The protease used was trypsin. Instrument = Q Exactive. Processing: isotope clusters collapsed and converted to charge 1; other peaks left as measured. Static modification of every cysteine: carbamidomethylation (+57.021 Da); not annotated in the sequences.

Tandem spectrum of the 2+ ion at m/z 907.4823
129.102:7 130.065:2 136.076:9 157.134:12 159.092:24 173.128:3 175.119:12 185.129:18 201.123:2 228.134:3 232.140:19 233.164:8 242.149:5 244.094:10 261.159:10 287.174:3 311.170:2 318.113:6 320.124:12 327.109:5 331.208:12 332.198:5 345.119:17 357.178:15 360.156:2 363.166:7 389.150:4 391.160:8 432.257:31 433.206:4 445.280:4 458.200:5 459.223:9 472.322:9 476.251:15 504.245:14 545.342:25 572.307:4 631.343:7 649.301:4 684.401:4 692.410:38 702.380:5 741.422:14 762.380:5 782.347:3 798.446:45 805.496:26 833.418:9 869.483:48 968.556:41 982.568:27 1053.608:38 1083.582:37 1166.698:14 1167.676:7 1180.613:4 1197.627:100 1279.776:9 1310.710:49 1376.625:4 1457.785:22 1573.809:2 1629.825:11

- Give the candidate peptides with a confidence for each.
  {"LAGDFLNDYLFLTVGR": "secure"}

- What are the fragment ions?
  175.119: y_1
232.140: y_2
331.208: y_3
432.257: y_4
545.342: y_5
692.410: y_6
805.496: y_7
968.556: y_8
1083.582: y_9
1197.627: y_10
1310.710: y_11
1457.785: y_12
1629.825: y_14
185.129: b_2
242.149: b_3
357.178: b_4
504.245: b_5
157.134: a_2
476.251: a_5
173.128: internal TV-CO
201.123: internal TV
228.134: internal LN
233.164: internal FL-CO
244.094: internal AGD
261.159: internal FL
320.124: internal GDF
391.160: internal AGDF
433.206: internal GDFL
136.076: imm(Y)

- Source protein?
  RNA helicase (NEMVEDRAFT_v1g782, A7T8H9), residues 422 to 437; number of other genes with the same peptide: 2.

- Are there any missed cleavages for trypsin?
  It has none.

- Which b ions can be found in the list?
  b2, b3, b4 and b5.